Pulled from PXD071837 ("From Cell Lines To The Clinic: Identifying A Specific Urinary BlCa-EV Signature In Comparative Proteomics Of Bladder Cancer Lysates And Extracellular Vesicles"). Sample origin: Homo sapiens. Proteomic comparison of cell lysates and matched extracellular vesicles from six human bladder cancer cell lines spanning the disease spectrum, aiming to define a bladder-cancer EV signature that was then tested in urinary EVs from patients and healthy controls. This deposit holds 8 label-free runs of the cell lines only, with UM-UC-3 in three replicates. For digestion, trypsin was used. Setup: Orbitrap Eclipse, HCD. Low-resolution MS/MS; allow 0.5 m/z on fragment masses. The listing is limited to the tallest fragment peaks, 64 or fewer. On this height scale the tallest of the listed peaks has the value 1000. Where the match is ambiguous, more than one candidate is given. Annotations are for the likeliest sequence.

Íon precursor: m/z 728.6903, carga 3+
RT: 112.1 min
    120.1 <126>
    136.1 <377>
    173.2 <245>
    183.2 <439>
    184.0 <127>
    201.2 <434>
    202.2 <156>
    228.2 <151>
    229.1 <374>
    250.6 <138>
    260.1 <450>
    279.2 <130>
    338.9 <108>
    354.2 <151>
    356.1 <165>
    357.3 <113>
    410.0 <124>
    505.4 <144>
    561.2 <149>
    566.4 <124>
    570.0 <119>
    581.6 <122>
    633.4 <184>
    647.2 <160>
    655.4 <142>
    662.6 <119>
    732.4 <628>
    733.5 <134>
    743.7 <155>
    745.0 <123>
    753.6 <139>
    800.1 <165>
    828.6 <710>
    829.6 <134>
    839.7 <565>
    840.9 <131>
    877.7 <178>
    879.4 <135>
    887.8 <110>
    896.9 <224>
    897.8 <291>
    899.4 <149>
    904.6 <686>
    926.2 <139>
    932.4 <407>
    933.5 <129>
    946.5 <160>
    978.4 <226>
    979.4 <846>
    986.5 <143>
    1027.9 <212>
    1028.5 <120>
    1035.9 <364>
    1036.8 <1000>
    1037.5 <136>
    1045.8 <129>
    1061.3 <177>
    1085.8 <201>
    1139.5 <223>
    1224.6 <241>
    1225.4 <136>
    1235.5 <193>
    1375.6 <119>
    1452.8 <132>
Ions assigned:
y2 +LK	260.1
y6	732.4
y8 +AE	932.4
y14++	839.7
y16++ +YD	978.4
y17++ +D	1035.9
b2 +LD	229.1
b9	1139.5
b11++ +IA	662.6
y9-NH3	1028.5
b9-H2O++	561.2
b10-NH3	1235.5
a2	201.2
imm. F	120.1
imm. Y	136.1
y6 iso1	733.5
y8 iso1	933.5
Candidate peptides:
1. LDYDSMEREIAEPLFDLK (prob. 0.99)
PTMs: none
Elemental formula: C97H150N22O33S
Calculated monoisotopic mass: 2183.0456 Da
Error: +1.6 ppm
Share of listed intensity explained: 33%
Source protein: FH1/FH2 domain-containing protein 1 (FHOD1, Q9Y613)